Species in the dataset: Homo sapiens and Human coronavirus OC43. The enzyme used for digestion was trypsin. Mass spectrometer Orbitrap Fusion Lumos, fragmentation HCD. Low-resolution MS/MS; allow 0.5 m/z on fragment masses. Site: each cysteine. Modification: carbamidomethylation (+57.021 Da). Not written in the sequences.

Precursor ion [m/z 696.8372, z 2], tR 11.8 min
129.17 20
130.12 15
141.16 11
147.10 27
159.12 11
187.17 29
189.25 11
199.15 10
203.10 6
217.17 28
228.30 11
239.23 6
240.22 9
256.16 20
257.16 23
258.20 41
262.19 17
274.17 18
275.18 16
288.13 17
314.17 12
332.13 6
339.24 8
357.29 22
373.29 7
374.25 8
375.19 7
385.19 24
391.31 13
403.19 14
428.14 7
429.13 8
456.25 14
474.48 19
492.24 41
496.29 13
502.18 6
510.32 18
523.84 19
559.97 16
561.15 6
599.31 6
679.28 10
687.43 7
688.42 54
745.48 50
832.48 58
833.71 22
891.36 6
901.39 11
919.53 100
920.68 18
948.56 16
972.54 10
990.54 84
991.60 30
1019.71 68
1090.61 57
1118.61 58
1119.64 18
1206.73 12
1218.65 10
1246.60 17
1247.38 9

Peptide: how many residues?
The peptide is 13 residues long.

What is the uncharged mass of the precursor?
It is 1391.660 Da, since (m/z − 1.00728) × 2 gives that value.

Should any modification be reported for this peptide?
The answer is no.

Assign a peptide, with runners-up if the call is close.
ACDGRPYAGAVQK, 95%

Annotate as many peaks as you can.
147.10: y1
374.25: y3
523.84: y10²⁺
891.36: b8
948.56: b9
1019.71: b10
1118.61: b11
1246.60: b12
129.17: y1-H2O
257.16: y2-H2O
357.29: y3-NH3
1119.64: b11 isotope

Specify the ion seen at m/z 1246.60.
You are looking at b12 at m/z 1246.60, which corresponds to the first 12 residues (ACDGRPYAGAVQ), charge 1+.

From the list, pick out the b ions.
b8, b9, b10, b11 and b12.